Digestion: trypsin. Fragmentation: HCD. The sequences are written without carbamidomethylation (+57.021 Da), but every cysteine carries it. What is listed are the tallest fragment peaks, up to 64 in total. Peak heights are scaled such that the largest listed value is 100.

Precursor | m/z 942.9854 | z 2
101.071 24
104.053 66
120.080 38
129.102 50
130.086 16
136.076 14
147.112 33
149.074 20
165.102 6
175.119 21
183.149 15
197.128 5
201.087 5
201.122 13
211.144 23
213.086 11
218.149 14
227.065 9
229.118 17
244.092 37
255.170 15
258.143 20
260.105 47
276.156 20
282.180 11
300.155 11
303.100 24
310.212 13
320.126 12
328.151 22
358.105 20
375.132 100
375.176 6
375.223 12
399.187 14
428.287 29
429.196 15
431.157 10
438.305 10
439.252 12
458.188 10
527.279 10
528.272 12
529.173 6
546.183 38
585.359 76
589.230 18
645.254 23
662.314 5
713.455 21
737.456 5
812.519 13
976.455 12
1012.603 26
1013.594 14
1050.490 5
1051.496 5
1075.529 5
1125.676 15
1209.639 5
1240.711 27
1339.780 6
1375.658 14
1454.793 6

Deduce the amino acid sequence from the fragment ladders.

The precursor appears at m/z 942.9854 with charge 2+; its neutral mass is 1883.956 Da.

Reading the y ions from the C-terminus, with water plus a proton (19.018) as the start:
y1 147.112: +128.094 = K
y2 276.156: +129.044 = E
y3 375.223: +99.067 = V
y5 585.359: +210.136 = a gap that fits L/I + P (order open)
y6 713.455: +128.096 = K
y7 812.519: +99.064 = V
y9 1012.603: +200.084 = a gap that fits A + E (order open)
y10 1125.676: +113.073 = L/I
y11 1240.711: +115.035 = D
y12 1339.780: +99.069 = V
y13 1454.793: +115.013 = D
Mass difference, last y ion to MH+: 430.17 = a gap (residues unknown)

We read the b series from the N-terminus, starting from a proton (1.007):
b ion 303.100: +302.093 = a gap (residues unknown)
b ion 431.157: +128.057 = Q
b ion 546.183: +115.026 = D
b ion 645.254: +99.071 = V

Reading, N- to C-terminus: [gap 302.093]QDVDL[gap 200.084]VK[gap 210.136]VEK (unresolved stretches are given as masses). Any L could be I.

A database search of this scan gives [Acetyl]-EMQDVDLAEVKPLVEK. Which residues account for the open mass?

The gap of 302.093 is [Acetyl]-EM, calculated 302.094.
The gap of 200.084 is AE, calculated 200.080.
The gap of 210.136 is PL, calculated 210.137.
The peptide's calculated mass is 1883.955 Da.

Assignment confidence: 99%
Identified fragments:
Q immonium	101.071
M immonium	104.053
y1-H2O	129.102
y1-NH3	130.086
y1	147.112
y2-H2O	258.143
y2	276.156
int(DLA)	300.155
b2	303.100
int(PLV)	310.212
int(MQD)	375.132
y3	375.223
int(DLAE)	429.196
b3	431.157
int(VKPL)	438.305
int(PLVE)	439.252
int(QDVD)	458.188
b4	546.183
y5	585.359
b5	645.254
y6	713.455
y7	812.519
y9	1012.603
y10	1125.676
y11	1240.711
y12	1339.780
y13	1454.793